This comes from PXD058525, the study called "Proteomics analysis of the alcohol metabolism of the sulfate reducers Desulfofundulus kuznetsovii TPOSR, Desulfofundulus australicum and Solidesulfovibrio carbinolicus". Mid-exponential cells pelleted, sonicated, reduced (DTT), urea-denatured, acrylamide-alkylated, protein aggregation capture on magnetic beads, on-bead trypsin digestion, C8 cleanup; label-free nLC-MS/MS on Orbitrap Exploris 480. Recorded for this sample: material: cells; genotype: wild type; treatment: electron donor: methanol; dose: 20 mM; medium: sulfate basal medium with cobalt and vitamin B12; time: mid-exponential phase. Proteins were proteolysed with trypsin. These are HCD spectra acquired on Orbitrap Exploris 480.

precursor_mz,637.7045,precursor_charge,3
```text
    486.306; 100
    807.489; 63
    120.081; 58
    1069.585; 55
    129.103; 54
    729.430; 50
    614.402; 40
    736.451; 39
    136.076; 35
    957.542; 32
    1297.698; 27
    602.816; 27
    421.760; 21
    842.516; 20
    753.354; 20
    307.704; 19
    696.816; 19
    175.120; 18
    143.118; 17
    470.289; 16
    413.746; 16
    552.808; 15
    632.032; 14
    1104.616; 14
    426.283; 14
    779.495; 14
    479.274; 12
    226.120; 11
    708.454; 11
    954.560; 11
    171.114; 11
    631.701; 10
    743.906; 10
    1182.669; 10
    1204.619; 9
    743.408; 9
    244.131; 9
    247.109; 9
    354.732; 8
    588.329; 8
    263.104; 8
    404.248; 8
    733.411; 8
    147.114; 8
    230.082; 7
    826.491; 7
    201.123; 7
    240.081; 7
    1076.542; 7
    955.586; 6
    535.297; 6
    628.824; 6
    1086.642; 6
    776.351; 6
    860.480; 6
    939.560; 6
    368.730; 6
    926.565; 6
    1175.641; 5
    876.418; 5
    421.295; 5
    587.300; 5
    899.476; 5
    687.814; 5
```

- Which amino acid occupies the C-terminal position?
  Arginine, i.e. R.

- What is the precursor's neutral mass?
  Applying (m/z − 1.00728) × 3 yields 1910.092 Da.

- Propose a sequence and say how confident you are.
  GLVRPGGVAFDLDKPTIR
Match probability: 99%

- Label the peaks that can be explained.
  120.081 [Imm-F], 143.118 [a2], 171.114 [b2], 175.120 [y1], 244.131 [internal DK], 263.104 [internal FD], 307.704 [y5++], 368.730 [b8++], 404.248 [b9++], 421.760 [y7++], 426.283 [b4], 479.274 [y8++], 486.306 [y4], 535.297 [b11++], 552.808 [y9++], 588.329 [y10++], 614.402 [y5], 631.701 [precursor-H2O+++], 632.032 [precursor-NH3+++], 708.454 [a8], 729.430 [y6], 736.451 [b8], 743.408 [y14++], 743.906 [y14++ 13C], 779.495 [a9], 807.489 [b9], 842.516 [y7], 860.480 [b17-NH3++], 926.565 [a10], 954.560 [b10], 957.542 [y8], 1069.585 [b11], 1104.616 [y9], 1175.641 [y10], 1182.669 [b12], 1297.698 [b13]

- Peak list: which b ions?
  b2, b4, b8, b9, b10, b11, b12 and b13.

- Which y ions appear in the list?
  y1, y4, y5, y6, y7, y8, y9, y10 and y14.

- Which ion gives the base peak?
  What appears at m/z 486.306 is y4, namely the last 4 residues (PTIR), charge 1+.